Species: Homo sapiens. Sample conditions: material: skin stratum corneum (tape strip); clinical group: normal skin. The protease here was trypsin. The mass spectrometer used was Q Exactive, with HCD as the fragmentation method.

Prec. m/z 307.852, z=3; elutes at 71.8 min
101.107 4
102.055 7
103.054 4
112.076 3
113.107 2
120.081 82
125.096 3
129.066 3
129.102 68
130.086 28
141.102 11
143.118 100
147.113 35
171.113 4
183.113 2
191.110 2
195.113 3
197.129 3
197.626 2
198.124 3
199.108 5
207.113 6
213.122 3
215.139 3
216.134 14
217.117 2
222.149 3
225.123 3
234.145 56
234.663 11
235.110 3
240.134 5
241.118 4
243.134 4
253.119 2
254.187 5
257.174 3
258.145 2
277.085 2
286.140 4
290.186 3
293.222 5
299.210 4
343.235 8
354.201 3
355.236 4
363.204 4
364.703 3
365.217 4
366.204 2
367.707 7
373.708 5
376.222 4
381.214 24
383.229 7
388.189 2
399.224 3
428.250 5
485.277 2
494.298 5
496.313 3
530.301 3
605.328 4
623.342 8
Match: [+57.0215]-IKELFSK 90%
PTMs: carbamidomethylation on the N-terminus | Molecular formula: C43H72N10O12 | Calculated mass: 920.5331 Da | Backbone bonds with an ion: 6 of 6 | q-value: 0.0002 | Source protein: Serpin B12 (SERPINB12, Q96P63) | Residues: 170-176 | Precursor neutral mass: 920.534 Da | Residues the ladder does not order: none
Fragment matches:
- 143.118: a1
- 120.081: immonium F
- 129.102: y1-H2O
- 234.145: y2
- 147.113: y1
- 130.086: y1-NH3
- 381.214: y3
- 216.134: y2-H2O
- 141.102: b2-H2O^2
- 623.342: y5
- 367.707: y6-NH3^2
- 102.055: immonium E
- 494.298: y4
- 428.250: b3
- 240.134: int. KE-H2O
- 299.210: b2
- 376.222: y6^2
- 101.107: immonium K
- 243.134: int. EL
- 605.328: y5-H2O
- 363.204: y3-H2O
- 171.113: b1
- 215.139: int. EL-CO
- 225.123: int. EL-H2O
- 217.117: y2-NH3
- 258.145: int. KE
- 191.110: y3^2